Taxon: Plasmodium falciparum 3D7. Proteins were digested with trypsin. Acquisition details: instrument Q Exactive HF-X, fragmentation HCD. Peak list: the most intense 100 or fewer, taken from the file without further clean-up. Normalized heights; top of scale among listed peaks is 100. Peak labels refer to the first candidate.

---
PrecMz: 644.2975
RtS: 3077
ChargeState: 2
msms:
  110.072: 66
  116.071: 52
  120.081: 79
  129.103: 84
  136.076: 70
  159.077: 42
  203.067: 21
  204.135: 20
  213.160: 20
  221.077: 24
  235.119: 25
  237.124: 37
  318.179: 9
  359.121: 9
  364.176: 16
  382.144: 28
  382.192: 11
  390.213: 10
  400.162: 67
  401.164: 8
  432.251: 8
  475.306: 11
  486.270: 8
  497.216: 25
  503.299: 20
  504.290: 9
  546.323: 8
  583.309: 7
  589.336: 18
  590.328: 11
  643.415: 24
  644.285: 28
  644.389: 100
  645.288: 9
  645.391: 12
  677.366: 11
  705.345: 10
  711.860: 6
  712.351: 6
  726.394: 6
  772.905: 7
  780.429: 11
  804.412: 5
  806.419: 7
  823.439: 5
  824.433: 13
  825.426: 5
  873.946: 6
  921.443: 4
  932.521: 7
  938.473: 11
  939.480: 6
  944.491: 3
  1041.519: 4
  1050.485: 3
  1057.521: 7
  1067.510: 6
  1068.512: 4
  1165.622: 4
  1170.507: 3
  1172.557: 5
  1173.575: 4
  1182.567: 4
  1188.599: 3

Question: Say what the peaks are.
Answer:
ion	m/z
immonium F	120.081
y_2-H2O	203.067
y_2	221.077
int NED	359.121
b_3	390.213
a_4	475.306
b_4-NH3	486.270
b_4	503.299
b_5	590.328
b_6	677.366
b_7-H2O	806.419
b_7	824.433
b_8-NH3	921.443
b_8	938.473
b_8 13C	939.480
b_9-NH3	1050.485
b_9	1067.510
b_9 13C	1068.512

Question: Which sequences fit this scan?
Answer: KFNISSFNEDS
Probability: 0.99
Other candidates: none found

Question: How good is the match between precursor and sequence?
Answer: Expected m/z 644.2962; deviation +2.0 ppm.

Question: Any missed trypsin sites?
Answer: Number missed: 1, directly after K1.